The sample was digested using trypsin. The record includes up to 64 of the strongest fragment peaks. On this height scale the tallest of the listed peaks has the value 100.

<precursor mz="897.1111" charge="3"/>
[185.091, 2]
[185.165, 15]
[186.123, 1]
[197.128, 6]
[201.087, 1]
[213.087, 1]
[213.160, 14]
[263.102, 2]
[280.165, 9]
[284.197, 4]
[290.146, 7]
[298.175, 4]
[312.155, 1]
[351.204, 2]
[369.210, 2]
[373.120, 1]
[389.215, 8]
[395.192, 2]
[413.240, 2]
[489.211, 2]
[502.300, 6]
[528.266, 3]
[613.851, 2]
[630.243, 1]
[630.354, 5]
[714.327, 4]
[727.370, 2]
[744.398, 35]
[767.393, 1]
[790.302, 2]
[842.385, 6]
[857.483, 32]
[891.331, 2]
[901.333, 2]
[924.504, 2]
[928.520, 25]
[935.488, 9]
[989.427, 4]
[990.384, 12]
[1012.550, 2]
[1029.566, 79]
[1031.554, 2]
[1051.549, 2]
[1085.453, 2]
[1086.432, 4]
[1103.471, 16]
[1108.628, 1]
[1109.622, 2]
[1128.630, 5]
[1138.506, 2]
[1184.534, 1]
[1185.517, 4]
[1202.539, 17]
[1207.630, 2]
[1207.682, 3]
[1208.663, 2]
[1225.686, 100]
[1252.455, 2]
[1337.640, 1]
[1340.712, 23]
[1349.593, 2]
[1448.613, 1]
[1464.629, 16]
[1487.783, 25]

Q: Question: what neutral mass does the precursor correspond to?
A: Evaluating 3 × (m/z − 1.00728) gives 2688.311 Da.

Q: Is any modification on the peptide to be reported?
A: Yes; oxidation on M9.

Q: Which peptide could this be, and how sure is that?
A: LVAEDGEQM(ox)NVFDPVTALNQLVDR - 99%

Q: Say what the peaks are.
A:
1225.69  y11
1029.57  y9
744.40  y6
857.48  y7
928.52  y8
1487.78  y13
1340.71  y12
1202.54  b11
1103.47  b10
1464.63  b13
185.17  a2
213.16  b2
280.17  int(PVT-H2O)
389.22  y3
290.15  y2
842.39  b8
197.13  int(PV)
502.30  y4
1128.63  y10
630.35  y5
298.18  int(PVT)
284.20  b3
1086.43  b10-NH3
1185.52  b11-NH3
989.43  b9
714.33  b7
1207.68  y11-H2O
528.27  b5
413.24  b4
1349.59  b12
185.09  int(DP-CO)
1208.66  y11-NH3
1012.55  y9-NH3
489.21  int(QM(ox)NV)
263.10  int(FD)
1085.45  b10-H2O
369.21  int(PVTA)
727.37  y6-NH3
213.09  int(DP)
1184.53  b11-H2O
201.09  int(AE)
312.16  int(DPV)